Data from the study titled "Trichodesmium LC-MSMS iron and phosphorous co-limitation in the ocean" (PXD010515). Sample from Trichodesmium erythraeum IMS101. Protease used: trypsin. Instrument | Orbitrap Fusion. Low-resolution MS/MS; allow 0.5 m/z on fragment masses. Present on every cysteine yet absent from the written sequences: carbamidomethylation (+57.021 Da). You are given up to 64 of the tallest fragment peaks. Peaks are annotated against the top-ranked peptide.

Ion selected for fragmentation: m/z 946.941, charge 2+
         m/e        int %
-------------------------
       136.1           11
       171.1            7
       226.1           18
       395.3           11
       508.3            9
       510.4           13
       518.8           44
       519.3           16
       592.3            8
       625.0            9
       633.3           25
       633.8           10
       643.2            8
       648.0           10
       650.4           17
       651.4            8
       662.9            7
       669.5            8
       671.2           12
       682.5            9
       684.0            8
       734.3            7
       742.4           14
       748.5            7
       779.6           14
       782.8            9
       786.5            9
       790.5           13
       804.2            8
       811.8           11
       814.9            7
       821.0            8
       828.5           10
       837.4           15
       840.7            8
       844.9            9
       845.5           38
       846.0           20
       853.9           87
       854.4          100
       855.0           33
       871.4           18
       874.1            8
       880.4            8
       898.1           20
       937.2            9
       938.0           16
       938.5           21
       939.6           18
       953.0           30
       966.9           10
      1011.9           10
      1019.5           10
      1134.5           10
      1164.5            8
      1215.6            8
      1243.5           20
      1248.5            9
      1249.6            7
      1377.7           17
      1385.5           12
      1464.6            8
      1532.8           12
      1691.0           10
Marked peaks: y4 508.3, y6 650.4, y7 779.6, y8 880.4, y9^2 518.8, y15^2 853.9, b7 742.4, b11 1243.5, b13 1385.5, y9-NH3 1019.5, y10-NH3 1134.5, y11-NH3 1248.5, y12-NH3 1377.7, y13-NH3 1464.6, a11 1215.6, y3 or b4-NH3 395.3, y11^2 or y6-NH3 633.3, precursor-H2O^2 938.0, imm(Y) 136.1, y6 iso1 651.4, y11-NH3 iso1 1249.6
Peptide call: GEPQSENDRTEAALGYR
Estimated probability: 99%
Modified residues: none
Monoisotopic mass: 1891.8660 Da
Intensity explained: 37%
Bond coverage: 7 of 16
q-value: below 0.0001
Protein match: Carbohydrate-selective porin OprB (Tery_4466, Q10WC1)
Observed mass: 1891.867 Da
Order taken from the database: G1-E2, P3-N7, L14-R17